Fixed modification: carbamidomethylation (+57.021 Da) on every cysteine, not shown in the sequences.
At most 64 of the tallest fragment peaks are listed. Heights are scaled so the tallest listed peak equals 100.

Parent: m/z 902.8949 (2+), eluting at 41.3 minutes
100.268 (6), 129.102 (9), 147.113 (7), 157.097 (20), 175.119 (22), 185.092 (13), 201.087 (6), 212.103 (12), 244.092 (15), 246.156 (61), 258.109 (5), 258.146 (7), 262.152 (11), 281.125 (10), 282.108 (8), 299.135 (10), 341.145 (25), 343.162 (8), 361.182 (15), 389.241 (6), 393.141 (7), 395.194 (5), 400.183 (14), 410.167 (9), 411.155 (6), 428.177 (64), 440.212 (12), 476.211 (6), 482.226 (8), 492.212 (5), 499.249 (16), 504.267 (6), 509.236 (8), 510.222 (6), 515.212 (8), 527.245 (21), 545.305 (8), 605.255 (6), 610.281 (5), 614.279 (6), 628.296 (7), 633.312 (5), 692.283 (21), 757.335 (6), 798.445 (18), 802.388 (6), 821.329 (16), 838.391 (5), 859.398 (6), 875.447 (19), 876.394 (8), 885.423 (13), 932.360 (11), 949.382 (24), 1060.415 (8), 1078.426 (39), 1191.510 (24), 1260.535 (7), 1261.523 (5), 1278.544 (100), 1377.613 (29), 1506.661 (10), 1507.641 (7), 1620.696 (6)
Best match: SPNEVSLEQESEDDAR (prob. 99%)
Formula: C71H113N21O34
Explained intensity: 78%
Cleavages seen: 14 of 15
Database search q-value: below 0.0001
Species: Homo sapiens
Measured neutral mass: 1803.775 Da
Order not fixed by the main ion series: S1-P2
Fragment ions: 157.097 = a(2), 175.119 = y(1), 185.092 = b(2), 212.103 = int PN, 244.092 = int NE, 246.156 = y(2), 258.109 = int EQ, 281.125 = b(3)-18, 282.108 = b(3)-17, 299.135 = b(3), 341.145 = int PNE, 343.162 = int NEV, 361.182 = y(3), 400.183 = a(4), 410.167 = b(4)-18, 411.155 = b(4)-17, 428.177 = b(4), 440.212 = int PNEV, 476.211 = y(4), 499.249 = a(5), 509.236 = b(5)-18, 510.222 = b(5)-17, 527.245 = b(5), 605.255 = y(5), 614.279 = b(6), 692.283 = y(6), 821.329 = y(7), 838.391 = b(8)-18, 932.360 = y(8)-17, 949.382 = y(8), 1060.415 = y(9)-18, 1078.426 = y(9), 1191.510 = y(10), 1260.535 = y(11)-18, 1261.523 = y(11)-17, 1278.544 = y(11), 1377.613 = y(12), 1506.661 = y(13), 1620.696 = y(14)

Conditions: Species sampled: Homo sapiens. Conditions of this sample: strain: VCaP; material: prostate cancer cell line. Protein cleavage by trypsin. Mass spectrometer: Q Exactive Plus. Fragmentation method: HCD.